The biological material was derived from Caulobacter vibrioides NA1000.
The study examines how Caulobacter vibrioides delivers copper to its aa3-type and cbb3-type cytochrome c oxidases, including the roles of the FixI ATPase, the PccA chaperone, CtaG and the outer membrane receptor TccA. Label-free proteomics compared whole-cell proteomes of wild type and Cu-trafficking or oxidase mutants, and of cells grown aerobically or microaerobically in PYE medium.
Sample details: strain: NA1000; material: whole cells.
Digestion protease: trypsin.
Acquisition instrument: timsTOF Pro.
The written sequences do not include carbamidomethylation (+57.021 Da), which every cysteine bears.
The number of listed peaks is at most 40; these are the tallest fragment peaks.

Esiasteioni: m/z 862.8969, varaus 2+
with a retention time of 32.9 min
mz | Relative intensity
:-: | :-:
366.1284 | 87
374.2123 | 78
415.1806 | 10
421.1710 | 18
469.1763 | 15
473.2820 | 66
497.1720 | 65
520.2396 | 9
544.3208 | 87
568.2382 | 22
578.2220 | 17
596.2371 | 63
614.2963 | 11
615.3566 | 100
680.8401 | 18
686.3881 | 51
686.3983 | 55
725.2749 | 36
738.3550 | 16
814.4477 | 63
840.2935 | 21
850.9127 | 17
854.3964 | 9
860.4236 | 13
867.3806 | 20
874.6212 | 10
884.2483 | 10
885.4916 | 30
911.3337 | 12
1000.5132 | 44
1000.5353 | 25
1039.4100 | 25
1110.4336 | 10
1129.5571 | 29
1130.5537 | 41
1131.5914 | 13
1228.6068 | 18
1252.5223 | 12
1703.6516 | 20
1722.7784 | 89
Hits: {"SYDMVEDAQAAAVQAR": 0.99}
Mods: none
Precursor mass error: -2.5 ppm
Explained intensity: 75%
Measured neutral mass: 1723.779 Da
Order not fixed by the main ion series: S1-D3, Q14-R16
Fragment ions:
mz,ion
366.1284,b3
374.2123,y3
415.1806,int(VEDA)
469.1763,a4
473.2820,y4
497.1720,b4
544.3208,y5
568.2382,a5
578.2220,b5-18
596.2371,b5
615.3566,y6
686.3983,y7
725.2749,b6
814.4477,y8
840.2935,b7
854.3964,parent-17^2+
885.4916,y9
911.3337,b8
1000.5132,y10
1039.4100,b9
1110.4336,b10
1129.5571,y11
1130.5537,y11 13C
1228.6068,y12
1252.5223,b12